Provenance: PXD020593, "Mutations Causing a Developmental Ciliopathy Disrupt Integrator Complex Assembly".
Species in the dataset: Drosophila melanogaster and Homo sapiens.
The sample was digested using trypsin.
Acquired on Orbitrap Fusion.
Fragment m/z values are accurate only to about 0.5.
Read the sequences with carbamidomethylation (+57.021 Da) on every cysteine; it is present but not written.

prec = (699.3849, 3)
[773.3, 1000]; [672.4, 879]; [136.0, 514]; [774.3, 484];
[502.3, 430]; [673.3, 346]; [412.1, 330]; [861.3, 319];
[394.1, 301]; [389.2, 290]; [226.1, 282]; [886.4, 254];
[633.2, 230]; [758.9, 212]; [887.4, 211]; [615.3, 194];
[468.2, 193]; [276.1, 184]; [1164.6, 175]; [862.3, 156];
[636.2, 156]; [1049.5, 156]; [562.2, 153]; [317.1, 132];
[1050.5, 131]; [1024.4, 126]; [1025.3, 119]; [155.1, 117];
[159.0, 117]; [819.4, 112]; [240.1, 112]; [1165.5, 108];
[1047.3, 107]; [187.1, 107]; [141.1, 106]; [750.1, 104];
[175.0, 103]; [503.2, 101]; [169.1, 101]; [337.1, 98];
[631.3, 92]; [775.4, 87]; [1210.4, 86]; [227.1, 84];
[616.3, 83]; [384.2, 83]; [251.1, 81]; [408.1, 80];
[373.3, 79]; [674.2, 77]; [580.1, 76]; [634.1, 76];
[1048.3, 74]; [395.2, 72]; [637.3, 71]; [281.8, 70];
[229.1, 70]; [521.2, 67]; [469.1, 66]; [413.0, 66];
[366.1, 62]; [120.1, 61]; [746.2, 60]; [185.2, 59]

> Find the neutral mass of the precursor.
2095.133 Da, i.e. (m/z − 1.00728) × 3.

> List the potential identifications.
GEPGAPAPAALDYLTGILITR
Match confidence: 99%

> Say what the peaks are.
136.0 [immonium Y], 159.0 [a2], 169.1 [b2-H2O], 175.0 [y1], 187.1 [b2], 276.1 [y2], 389.2 [y3], 394.1 [b5-H2O], 395.2 [b5-H2O isotope], 412.1 [b5], 413.0 [b5 isotope], 502.3 [y4], 503.2 [y4 isotope], 562.2 [b7-H2O], 580.1 [b7], 615.3 [y5], 616.3 [y5 isotope], 672.4 [y6], 673.3 [y6 isotope], 758.9 [y14++], 773.3 [y7], 774.3 [y7 isotope], 819.4 [b10], 886.4 [y8], 1047.3 [b12], 1048.3 [b12 isotope], 1049.5 [y9], 1050.5 [y9 isotope], 1164.6 [y10], 1165.5 [y10 isotope], 1210.4 [b13]

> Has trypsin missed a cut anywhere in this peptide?
Missed cleavages: none.

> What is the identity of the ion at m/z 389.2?
Ion y3 is the peak at m/z 389.2: the last 3 residues (ITR), charge 1+.

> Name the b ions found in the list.
b2, b5, b7, b10, b12 and b13.

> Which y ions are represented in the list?
y1, y2, y3, y4, y5, y6, y7, y8, y9, y10 and y14.